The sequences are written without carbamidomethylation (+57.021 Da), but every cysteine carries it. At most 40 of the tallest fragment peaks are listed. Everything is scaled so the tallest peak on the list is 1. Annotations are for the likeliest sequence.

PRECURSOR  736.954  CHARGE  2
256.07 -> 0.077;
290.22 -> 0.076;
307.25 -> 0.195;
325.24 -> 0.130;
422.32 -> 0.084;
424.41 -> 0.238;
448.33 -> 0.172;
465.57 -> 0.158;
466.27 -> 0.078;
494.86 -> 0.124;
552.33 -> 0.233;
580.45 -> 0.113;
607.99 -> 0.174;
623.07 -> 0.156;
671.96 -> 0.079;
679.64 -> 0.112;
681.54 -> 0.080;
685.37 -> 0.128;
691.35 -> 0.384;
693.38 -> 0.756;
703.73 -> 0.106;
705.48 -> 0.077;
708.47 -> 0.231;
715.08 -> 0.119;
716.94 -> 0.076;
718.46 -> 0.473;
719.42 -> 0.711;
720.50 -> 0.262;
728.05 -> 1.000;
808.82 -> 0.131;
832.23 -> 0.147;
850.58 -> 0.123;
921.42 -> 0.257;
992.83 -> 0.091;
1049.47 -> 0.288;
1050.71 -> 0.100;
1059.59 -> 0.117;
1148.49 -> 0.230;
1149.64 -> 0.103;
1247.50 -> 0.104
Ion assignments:
ion	m/z
p-H2O++	728.05
b8-H2O	718.46
y11	1049.47
y9	921.42
b4	424.41
b6	552.33
y12	1148.49
b3-H2O	307.25
b3	325.24
y8	850.58
y13	1247.50
y12 iso1	1149.64
Peptide matches:
1) KPVVGAAIPGTPLPR | 90%
Theoretical neutral mass: 1471.8875 Da
Bonds covered: 5 of 14
From protein: Uncharacterized protein (Amuc_2112, B2UPP3)
Protein positions: 132-146
Organism: Akkermansia muciniphila
Neutral mass: 1471.893 Da
Residues whose order the peaks leave open: K1-P2, G5-A6, I8-R15

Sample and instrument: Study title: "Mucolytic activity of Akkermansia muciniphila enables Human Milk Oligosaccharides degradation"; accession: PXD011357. organism=Akkermansia muciniphila ATCC BAA-835. Sample conditions: strain: Muc T (ATCC BAA-835); material: cells; genotype: wild type; medium: basal medium with 0.5% purified mucin; time: 15 h. Protein cleavage by trypsin. The fragmentation method was CID, and the measurements were made on LTQ Orbitrap. Fragment m/z values are accurate only to about 0.5.